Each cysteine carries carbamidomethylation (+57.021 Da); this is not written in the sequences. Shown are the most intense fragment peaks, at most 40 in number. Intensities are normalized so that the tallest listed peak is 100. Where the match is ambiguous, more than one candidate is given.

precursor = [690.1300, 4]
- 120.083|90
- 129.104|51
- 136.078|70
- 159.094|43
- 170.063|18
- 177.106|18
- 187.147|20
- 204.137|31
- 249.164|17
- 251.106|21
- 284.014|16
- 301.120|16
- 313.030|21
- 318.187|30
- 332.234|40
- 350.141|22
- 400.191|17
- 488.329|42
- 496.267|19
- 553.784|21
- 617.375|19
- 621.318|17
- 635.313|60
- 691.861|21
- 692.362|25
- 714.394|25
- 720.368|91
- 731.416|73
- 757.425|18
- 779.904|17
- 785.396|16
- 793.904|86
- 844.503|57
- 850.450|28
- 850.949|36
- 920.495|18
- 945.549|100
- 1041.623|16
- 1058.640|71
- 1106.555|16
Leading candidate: WKRSQAYADYIGFILTLNEGVKGK
Match confidence: very strong
Molecular formula: C128H197N33O35
Bond coverage: 16 of 23
Protein: Serine/threonine-protein phosphatase 2A activator (PTPA, Q15257)
Protein positions: 39-62
Species: Homo sapiens
Residues whose order the peaks leave open: W1-A6, G20-V21, G23-K24
Peak identities:
m/z 204.137: y2
m/z 332.234: y3
m/z 488.329: y5
m/z 617.375: y6
m/z 731.416: y7
m/z 844.503: y8
m/z 945.549: y9
m/z 1058.640: y10
m/z 757.425: b6
m/z 920.495: b7
m/z 496.267: b8^2+
m/z 1106.555: b9
m/z 553.784: b9^2+
m/z 635.313: b10^2+
m/z 691.861: b11^2+
m/z 720.368: b12^2+
m/z 793.904: b13^2+
m/z 850.450: b14^2+
m/z 714.394: b18^3+
m/z 129.104: y1-H2O
m/z 785.396: b13-NH3^2+
m/z 301.120: internal NEG
m/z 318.187: internal IGF
m/z 350.141: internal YAD
m/z 400.191: internal NEGV
m/z 120.083: imm. F
m/z 136.078: imm. Y
m/z 159.094: imm. W
m/z 692.362: b11^2+ M+1
m/z 850.949: b14^2+ M+1

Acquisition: Organism: Homo sapiens. Protease used: trypsin. The peptide ions were fragmented by HCD.